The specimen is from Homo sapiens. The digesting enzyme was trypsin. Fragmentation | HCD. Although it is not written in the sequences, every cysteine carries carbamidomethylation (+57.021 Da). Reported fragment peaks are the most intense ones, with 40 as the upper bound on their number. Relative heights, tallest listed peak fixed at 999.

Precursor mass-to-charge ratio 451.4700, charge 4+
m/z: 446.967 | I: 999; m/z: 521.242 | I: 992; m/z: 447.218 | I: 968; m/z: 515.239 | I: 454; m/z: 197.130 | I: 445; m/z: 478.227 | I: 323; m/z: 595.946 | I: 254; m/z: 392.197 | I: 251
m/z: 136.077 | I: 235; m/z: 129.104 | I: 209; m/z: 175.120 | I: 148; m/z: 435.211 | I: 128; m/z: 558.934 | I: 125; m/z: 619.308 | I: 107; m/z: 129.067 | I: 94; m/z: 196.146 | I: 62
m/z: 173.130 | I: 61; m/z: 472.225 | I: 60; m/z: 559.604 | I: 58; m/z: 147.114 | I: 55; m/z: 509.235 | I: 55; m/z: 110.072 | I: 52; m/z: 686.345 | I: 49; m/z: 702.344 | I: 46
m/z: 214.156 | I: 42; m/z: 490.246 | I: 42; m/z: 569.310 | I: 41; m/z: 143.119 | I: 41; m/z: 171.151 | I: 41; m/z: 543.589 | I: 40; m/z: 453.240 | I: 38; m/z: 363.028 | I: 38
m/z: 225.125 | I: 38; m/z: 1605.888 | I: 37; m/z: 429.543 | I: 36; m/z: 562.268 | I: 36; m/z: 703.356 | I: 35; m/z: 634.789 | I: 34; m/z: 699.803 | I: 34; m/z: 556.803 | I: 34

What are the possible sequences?
QIEEENREREWER (0.99)

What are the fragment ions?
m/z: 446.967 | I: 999 precursor-H2O++++; m/z: 521.242 | I: 992 y11+++; m/z: 447.218 | I: 968 precursor-NH3++++; m/z: 515.239 | I: 454 ?; m/z: 197.130 | I: 445 ?; m/z: 478.227 | I: 323 y10+++; m/z: 595.946 | I: 254 ?; m/z: 392.197 | I: 251 y8+++
m/z: 136.077 | I: 235 ?; m/z: 129.104 | I: 209 ?; m/z: 175.120 | I: 148 y1; m/z: 435.211 | I: 128 y9+++; m/z: 558.934 | I: 125 y12+++; m/z: 619.308 | I: 107 ?; m/z: 129.067 | I: 94 ?; m/z: 196.146 | I: 62 ?
m/z: 173.130 | I: 61 ?; m/z: 472.225 | I: 60 ?; m/z: 559.604 | I: 58 ?; m/z: 147.114 | I: 55 ?; m/z: 509.235 | I: 55 ?; m/z: 110.072 | I: 52 ?; m/z: 686.345 | I: 49 ?; m/z: 702.344 | I: 46 ?
m/z: 214.156 | I: 42 a2; m/z: 490.246 | I: 42 y3; m/z: 569.310 | I: 41 ?; m/z: 143.119 | I: 41 ?; m/z: 171.151 | I: 41 ?; m/z: 543.589 | I: 40 b12+++; m/z: 453.240 | I: 38 ?; m/z: 363.028 | I: 38 ?
m/z: 225.125 | I: 38 b2-NH3; m/z: 1605.888 | I: 37 ?; m/z: 429.543 | I: 36 ?; m/z: 562.268 | I: 36 ?; m/z: 703.356 | I: 35 ?; m/z: 634.789 | I: 34 ?; m/z: 699.803 | I: 34 ?; m/z: 556.803 | I: 34 ?

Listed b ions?
b12.

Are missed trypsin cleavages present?
2 altogether: after R7 and R9.

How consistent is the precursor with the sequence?
Expected m/z 451.4659; deviation +9.2 ppm.